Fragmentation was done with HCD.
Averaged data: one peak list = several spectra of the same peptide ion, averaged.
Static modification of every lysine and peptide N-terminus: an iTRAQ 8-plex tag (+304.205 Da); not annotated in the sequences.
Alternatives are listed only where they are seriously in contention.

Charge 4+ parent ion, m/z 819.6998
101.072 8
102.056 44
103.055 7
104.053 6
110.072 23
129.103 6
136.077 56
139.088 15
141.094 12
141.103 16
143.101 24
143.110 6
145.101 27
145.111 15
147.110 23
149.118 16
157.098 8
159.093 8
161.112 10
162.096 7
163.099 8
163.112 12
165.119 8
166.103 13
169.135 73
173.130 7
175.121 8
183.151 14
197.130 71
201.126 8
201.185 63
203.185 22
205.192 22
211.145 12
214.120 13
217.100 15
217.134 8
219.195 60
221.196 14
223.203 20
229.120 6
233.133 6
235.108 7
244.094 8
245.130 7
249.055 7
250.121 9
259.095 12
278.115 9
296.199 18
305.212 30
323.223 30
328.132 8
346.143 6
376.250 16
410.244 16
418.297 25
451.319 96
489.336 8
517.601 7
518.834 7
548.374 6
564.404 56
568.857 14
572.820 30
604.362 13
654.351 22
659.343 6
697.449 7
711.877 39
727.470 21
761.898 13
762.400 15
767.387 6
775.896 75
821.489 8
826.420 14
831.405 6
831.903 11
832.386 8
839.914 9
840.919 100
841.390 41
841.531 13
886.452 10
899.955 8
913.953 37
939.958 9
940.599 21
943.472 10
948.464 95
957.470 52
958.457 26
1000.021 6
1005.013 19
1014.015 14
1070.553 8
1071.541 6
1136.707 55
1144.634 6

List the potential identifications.
LGRPTEGEYNEEFSLLPVVNYLK (almost certain)

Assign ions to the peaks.
m/z 451.32: y1
m/z 564.40: y2
m/z 727.47: y3
m/z 1136.71: y7
m/z 568.86: y7++
m/z 418.30: b1
m/z 1144.63: b8
m/z 572.82: b8++
m/z 654.35: b9++
m/z 775.90: b11++
m/z 913.95: b13++
m/z 957.47: b14++
m/z 1014.02: b15++
m/z 1070.55: b16++
m/z 767.39: b11-NH3++
m/z 831.41: b12-H2O++
m/z 831.90: b12-NH3++
m/z 948.46: b14-H2O++
m/z 1005.01: b15-H2O++
m/z 296.20: int. PVV
m/z 410.24: int. PVVN
m/z 102.06: E immonium
m/z 136.08: Y immonium
m/z 305.21: whole tag

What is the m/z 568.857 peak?
The m/z 568.857 peak is y7++, meaning the last 7 residues (PVVNYLK), charge 2+.